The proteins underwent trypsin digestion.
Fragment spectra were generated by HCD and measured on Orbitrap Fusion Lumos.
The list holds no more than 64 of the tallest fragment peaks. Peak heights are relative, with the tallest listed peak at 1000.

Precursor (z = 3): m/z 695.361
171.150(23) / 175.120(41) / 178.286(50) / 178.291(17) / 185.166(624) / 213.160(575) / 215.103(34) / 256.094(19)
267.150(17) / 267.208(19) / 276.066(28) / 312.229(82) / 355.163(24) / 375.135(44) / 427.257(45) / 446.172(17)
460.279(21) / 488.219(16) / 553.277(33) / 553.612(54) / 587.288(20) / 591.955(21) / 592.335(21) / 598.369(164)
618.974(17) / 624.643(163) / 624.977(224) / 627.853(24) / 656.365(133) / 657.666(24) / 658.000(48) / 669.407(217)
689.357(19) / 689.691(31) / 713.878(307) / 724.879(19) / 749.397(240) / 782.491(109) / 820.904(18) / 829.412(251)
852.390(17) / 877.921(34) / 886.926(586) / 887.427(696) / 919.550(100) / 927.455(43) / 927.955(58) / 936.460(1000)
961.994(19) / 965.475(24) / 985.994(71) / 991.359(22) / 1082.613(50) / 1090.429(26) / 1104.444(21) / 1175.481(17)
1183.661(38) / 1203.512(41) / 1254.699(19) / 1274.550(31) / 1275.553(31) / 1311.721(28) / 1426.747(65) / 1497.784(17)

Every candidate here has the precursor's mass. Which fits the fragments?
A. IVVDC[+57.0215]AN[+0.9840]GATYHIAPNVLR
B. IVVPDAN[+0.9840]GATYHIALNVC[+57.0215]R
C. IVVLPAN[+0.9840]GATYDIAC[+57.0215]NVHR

Pick A, IVVDC[+57.0215]AN[+0.9840]GATYHIAPNVLR. A count of matched b and y ions gives 25 for A, 6 for B and 6 for C.

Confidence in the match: 0.99
Matched peaks:
y1: 175.120
y5: 598.369
y6: 669.407
y7: 782.491
y8: 919.550
y8^2+: 460.279
y9: 1082.613
y10: 1183.661
y10^2+: 592.335
y11: 1254.699
y11^2+: 627.853
y12: 1311.721
y12^2+: 656.365
y13: 1426.747
y13^2+: 713.878
y14: 1497.784
y14^2+: 749.397
y15^2+: 829.412
y16^2+: 886.926
y17^2+: 936.460
y17^3+: 624.643
y18^2+: 985.994
y18^3+: 657.666
b2: 213.160
b3: 312.229
b4: 427.257
b5: 587.288
y15-17^2+: 820.904
y16-18^2+: 877.921
y17-18^2+: 927.455
y17-17^2+: 927.955
a2: 185.166
parent-18^3+: 689.357
parent-17^3+: 689.691
internal VD: 215.103
internal DC[+57.0215]: 276.066
internal VDC[+57.0215]: 375.135
internal VDC[+57.0215]A: 446.172
y17^3+ M+1: 624.977
y18^3+ M+1: 658.000
y16^2+ M+1: 887.427